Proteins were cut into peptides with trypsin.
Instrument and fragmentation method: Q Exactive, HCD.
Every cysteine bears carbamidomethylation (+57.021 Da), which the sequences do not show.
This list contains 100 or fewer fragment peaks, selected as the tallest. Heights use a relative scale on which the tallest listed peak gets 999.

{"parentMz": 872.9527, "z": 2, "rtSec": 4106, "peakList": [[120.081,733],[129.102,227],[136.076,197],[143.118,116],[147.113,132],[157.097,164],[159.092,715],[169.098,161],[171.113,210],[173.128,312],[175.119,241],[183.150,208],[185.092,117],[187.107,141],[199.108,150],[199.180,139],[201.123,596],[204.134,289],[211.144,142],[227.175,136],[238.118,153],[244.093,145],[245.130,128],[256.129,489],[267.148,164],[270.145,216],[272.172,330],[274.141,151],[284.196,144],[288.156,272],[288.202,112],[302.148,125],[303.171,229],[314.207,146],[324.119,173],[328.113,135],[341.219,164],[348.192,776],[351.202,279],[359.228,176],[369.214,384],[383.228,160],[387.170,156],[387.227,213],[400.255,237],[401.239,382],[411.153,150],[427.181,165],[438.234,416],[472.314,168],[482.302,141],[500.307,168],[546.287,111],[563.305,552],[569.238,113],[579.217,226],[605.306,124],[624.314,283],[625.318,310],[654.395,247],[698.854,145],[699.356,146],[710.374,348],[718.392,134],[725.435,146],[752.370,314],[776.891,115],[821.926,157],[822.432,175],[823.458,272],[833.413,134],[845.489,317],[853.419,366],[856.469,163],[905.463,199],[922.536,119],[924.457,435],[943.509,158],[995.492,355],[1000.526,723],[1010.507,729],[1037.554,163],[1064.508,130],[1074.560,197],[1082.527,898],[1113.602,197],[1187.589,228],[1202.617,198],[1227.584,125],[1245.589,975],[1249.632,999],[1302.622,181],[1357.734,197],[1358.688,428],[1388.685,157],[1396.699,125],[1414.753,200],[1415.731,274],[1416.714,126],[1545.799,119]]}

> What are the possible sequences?
VSSLLYSAATGAWSFGK
How sure: 0.99

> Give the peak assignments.
* 120.081 = imm. F
* 129.102 = y1-H2O
* 136.076 = imm. Y
* 147.113 = y1
* 159.092 = imm. W
* 169.098 = b2-H2O
* 187.107 = b2
* 204.134 = y2
* 256.129 = b3-H2O
* 270.145 = SSL-H2O internal
* 274.141 = b3
* 288.156 = SSL internal
* 314.207 = SLL internal
* 351.202 = y3
* 359.228 = a4
* 369.214 = b4-H2O
* 387.227 = b4
* 401.239 = SSLL internal
* 438.234 = y4
* 472.314 = a5
* 482.302 = b5-H2O
* 500.307 = b5
* 624.314 = y5
* 752.370 = y7
* 853.419 = y8
* 924.457 = y9
* 995.492 = y10
* 1064.508 = y11-H2O
* 1082.527 = y11
* 1227.584 = y12-H2O
* 1245.589 = y12

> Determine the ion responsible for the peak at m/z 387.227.
m/z 387.227 is identified as b4, representing the first 4 residues (VSSL), charge 1+.

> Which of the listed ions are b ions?
b2, b3, b4 and b5.

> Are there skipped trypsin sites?
Count: 0.

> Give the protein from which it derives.
Uncharacterized protein (PSYICH_LOCUS7093, A0A9P0GAS9), residues 76 to 92.